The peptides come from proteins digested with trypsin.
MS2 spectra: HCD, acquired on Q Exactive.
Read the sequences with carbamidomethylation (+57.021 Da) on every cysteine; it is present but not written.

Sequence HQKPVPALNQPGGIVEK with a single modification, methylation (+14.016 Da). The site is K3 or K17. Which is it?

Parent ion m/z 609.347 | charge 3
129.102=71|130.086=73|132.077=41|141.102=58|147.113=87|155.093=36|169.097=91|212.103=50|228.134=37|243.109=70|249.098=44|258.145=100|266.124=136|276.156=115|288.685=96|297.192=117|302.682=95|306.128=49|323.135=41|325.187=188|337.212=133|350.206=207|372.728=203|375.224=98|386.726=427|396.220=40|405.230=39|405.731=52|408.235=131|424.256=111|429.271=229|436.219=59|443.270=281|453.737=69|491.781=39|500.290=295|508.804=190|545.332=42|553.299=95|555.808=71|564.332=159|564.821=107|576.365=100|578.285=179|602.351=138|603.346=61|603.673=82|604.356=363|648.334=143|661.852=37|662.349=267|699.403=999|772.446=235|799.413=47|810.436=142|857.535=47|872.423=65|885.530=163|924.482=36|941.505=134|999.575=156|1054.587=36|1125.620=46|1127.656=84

The modification lies on K3, hence HQK[Methyl]PVPALNQPGGIVEK. K3 accounts for b7^2+ at 386.726, b5 at 604.356 and y7 at 699.403, which K17 cannot do.

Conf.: high, 90%
Assigned peaks:
147.113  y1 +K
276.156  y2 +E
375.224  y3 +V
545.332  y5 +GI
602.351  y6 +G
699.403  y7 +P
350.206  y7^2+
941.505  y9 +NQ
1054.587  y10 +L
1125.620  y11 +A
266.124  b2 +HQ
408.235  b3 +K[Methyl]
604.356  b5 +PV
302.682  b5^2+
772.446  b7 +PA
386.726  b7^2+
885.530  b8 +L
443.270  b8^2+
999.575  b9 +N
500.290  b9^2+
129.102  y1-18
130.086  y1-17
258.145  y2-18
810.436  y8-17
405.230  y8-18^2+
924.482  y9-17
249.098  b2-17
491.781  b9-17^2+
555.808  b10-17^2+
576.365  a5
857.535  a8
603.346  prec-18^3+
603.673  prec-17^3+
141.102  int(PA-28)
169.097  int(PA)
212.103  int(PGG)
228.134  int(LN)
243.109  int(NQ)
325.187  int(PGGI)
424.256  int(PGGIV)
553.299  int(PGGIVE)